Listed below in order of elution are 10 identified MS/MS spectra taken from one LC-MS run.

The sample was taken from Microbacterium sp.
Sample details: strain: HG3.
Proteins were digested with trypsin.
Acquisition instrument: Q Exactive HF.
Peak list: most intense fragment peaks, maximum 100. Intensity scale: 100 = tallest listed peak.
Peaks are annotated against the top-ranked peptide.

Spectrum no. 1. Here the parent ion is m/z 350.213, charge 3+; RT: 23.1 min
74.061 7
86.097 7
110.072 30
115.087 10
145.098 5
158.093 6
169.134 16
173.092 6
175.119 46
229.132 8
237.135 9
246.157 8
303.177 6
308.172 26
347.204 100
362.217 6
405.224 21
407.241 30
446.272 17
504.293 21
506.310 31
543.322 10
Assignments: y1 +R (175.119) | y2 +A (246.157) | y3 +T (347.204) | y4 +V (446.272) | y5 +P (543.322) | b3 +GIH (308.172) | b4 +V (407.241) | b5 +V (506.310) | y1-NH3 (158.093) | y2-NH3 (229.132) | int. TA-CO (145.098) | int. TA (173.092) | int. HV (237.135) | T immonium (74.061) | L/I immonium (86.097) | H immonium (110.072)
Interpretation: GIHVVPVTAR
ID confidence: 99%
Modifications: none; Intensity explained: 81%; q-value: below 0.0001

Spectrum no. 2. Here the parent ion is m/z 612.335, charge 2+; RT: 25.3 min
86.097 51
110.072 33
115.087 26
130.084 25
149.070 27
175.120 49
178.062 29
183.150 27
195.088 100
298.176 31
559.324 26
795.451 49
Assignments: y1 +R (175.120) | y5 (559.324) | y7 +HV (795.451) | b3 +TPV (298.176) | H immonium (110.072)
Interpretation: TPVMHVSVTPR
ID confidence: 90%
Modifications: none; Intensity explained: 40%; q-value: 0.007

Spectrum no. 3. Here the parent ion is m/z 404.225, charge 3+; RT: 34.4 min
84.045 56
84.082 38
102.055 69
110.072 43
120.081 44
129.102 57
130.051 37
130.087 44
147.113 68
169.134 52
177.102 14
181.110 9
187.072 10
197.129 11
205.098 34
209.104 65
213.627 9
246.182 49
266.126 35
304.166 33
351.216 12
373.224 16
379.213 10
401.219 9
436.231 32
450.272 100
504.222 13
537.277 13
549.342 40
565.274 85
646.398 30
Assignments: y1 +K (147.113) | y2 +V (246.182) | y3++ +F (197.129) | y4 +G (450.272) | y5 +V (549.342) | y6 +P (646.398) | b2 +AH (209.104) | b3 +G (266.126) | b4 +L (379.213) | b5 +G (436.231) | b6 +E (565.274) | y1-H2O (129.102) | y1-NH3 (130.087) | a2 (181.110) | a4 (351.216) | a6 (537.277) | int. GF-CO (177.102) | int. GE (187.072) | int. GF (205.098) | int. VGF (304.166) | int. PVGF (401.219) | E-H2O immonium (84.045) | K-NH3 immonium (84.082) | E immonium (102.055) | H immonium (110.072) | F immonium (120.081)
Interpretation: AHGLGEPVGFVK
ID confidence: 99%
Modifications: none; Intensity explained: 89%; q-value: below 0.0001

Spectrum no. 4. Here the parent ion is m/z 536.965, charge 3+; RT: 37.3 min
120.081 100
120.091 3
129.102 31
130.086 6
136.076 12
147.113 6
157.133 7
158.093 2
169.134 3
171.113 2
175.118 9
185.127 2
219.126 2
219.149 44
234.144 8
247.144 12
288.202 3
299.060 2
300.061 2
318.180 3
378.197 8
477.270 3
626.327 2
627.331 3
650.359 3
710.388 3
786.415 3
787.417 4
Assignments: y1 +K (147.113) | y2 +S (234.144) | y4 +GS (378.197) | y5 +V (477.270) | b2 +FV (247.144) | b3 +A (318.180) | y1-H2O (129.102) | y1-NH3 (130.086) | a2 (219.149) | int. AL-CO (157.133) | int. VA (171.113) | int. AL (185.127) | F immonium (120.081)
Interpretation: FVALPRPDHVVGSSK
ID confidence: 90%
Modifications: none; Intensity explained: 80%; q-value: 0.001

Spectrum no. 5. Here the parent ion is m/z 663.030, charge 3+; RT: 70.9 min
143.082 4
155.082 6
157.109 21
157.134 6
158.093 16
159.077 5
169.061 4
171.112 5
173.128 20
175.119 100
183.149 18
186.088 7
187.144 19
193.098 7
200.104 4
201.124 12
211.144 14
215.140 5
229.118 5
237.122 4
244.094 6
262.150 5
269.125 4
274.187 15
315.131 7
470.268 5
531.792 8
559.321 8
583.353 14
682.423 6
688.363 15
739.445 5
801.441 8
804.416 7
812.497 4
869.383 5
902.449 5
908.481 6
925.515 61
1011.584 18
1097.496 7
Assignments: y1 +R (175.119) | y5 (559.321) | y6 +E (688.363) | y9++ +AFR (531.792) | b4 (470.268) | b5 +L (583.353) | b6 +V (682.423) | b7 +G (739.445) | b9 +AD (925.515) | y1-H2O (157.109) | y1-NH3 (158.093) | b9-NH3 (908.481) | int. AA (143.082) | int. GAD (244.094) | int. GADA (315.131)
Interpretation: RIEALVGADAFRELAAER
ID confidence: 90%
Modifications: none; Intensity explained: 57%; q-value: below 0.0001

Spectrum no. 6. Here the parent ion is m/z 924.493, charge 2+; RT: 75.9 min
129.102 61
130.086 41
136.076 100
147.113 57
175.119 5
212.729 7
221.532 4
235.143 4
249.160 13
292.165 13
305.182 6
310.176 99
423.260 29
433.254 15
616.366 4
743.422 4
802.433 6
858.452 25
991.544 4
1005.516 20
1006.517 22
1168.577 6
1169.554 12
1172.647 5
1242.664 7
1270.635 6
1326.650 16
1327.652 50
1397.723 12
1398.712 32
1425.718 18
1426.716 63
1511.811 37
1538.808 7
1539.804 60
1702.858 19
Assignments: y1 +K (147.113) | y2 +Y (310.176) | y3 +I (423.260) | b3 +RLY (433.254) | b6 +PNV (743.422) | b7 +D (858.452) | b8 +F (1005.516) | b9 +Y (1168.577) | b11 +TG (1326.650) | b12 +V (1425.718) | b13 +I (1538.808) | y1-H2O (129.102) | y1-NH3 (130.086) | y2-H2O (292.165) | y12-H2O (1397.723) | y12-NH3 (1398.712) | Y immonium (136.076) | b8 iso1 (1006.517)
Interpretation: RLYPNVDFYTGVIYK
ID confidence: 99%
Modifications: none; Intensity explained: 65%; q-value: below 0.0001

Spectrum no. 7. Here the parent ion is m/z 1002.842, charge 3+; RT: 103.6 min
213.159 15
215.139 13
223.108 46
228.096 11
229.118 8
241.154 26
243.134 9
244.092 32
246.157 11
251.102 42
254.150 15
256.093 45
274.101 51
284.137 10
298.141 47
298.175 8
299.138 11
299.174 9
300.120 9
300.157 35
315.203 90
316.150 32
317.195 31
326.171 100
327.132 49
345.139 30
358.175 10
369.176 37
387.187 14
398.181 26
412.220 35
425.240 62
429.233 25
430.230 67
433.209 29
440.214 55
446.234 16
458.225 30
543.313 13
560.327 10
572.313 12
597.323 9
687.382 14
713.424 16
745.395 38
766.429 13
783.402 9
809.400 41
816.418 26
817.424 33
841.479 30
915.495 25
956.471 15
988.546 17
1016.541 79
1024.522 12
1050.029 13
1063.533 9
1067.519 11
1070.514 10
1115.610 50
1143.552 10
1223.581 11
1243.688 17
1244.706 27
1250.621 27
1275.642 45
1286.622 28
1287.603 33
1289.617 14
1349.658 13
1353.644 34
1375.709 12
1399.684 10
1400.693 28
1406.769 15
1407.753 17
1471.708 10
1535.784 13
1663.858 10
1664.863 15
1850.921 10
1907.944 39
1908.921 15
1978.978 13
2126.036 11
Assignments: y2 +AR (246.157) | y3 +A (317.195) | y4 +E (446.234) | y6 +QL (687.382) | y7 +E (816.418) | y8 +V (915.495) | y9 +T (1016.541) | y10 +V (1115.610) | y11 +K (1243.688) | y12 +Y (1406.769) | y14 +QE (1663.858) | b3 +LAD (300.157) | b5 +GT (458.225) | b8 +PVE (783.402) | b15 (1471.708) | b5-H2O (440.214) | a5 (430.230) | int. ADG (244.092) | int. TPV (298.175) | int. PVE (326.171) | int. ADGT (345.139) | int. PVEV (425.240) | int. VTVE (429.233) | int. PVEVF (572.313) | y14 iso1 (1664.863)
Interpretation: LADGTPVEVFAGADQEYKVTVEQLEAAR
ID confidence: 99%
Modifications: none; Intensity explained: 36%; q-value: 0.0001

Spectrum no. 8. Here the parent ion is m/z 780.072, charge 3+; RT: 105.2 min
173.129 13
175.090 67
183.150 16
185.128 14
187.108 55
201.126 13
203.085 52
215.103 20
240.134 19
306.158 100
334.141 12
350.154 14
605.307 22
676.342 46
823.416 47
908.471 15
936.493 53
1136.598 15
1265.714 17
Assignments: y2 +MR (306.158) | y5 +IAD (605.307) | y6 +A (676.342) | y7 +F (823.416) | y8 +L (936.493) | y10 +SI (1136.598) | b2 +MA (203.085) | b3 +F (350.154) | a2 (175.090) | int. LA (185.128) | int. FGE (334.141)
Interpretation: MAFGEPLAEKQSILFAIADMR
ID confidence: 90%
Modifications: none; Intensity explained: 72%; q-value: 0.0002

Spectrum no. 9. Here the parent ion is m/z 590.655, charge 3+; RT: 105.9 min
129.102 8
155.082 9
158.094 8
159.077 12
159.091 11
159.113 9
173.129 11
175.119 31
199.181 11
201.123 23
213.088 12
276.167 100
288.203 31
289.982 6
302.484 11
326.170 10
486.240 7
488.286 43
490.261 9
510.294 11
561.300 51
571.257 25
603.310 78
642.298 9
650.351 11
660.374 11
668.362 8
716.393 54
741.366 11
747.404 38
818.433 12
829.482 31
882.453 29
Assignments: y1 +R (175.119) | y2 +L (288.203) | y4 +AE (488.286) | y5 +D (603.310) | y6 +L (716.393) | y7 +L (829.482) | b2 +LS (201.123) | b5 +PGM (486.240) | y1-NH3 (158.094) | a2 (173.129) | int. PG (155.082) | int. PGMLGD (571.257)
Interpretation: LSPGMLGDAVLLDAELR
ID confidence: 99%
Modifications: none; Intensity explained: 47%; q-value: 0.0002

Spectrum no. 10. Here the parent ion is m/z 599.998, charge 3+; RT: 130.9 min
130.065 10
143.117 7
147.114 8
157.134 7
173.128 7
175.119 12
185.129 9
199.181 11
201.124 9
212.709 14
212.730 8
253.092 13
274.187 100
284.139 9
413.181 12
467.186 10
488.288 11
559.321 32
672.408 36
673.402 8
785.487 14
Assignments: y1 +R (175.119) | y2 +V (274.187) | y4 +VD (488.288) | y5 +A (559.321) | y6 +L (672.408) | y7 +L (785.487) | b2 +VT (201.124) | a2 (173.128) | int. AL-CO (157.134) | int. AL (185.129) | int. PW (284.139) | int. PWE (413.181)
Interpretation: VTDTPWEALLLAVDVR
ID confidence: 90%
Modifications: none; Intensity explained: 74%; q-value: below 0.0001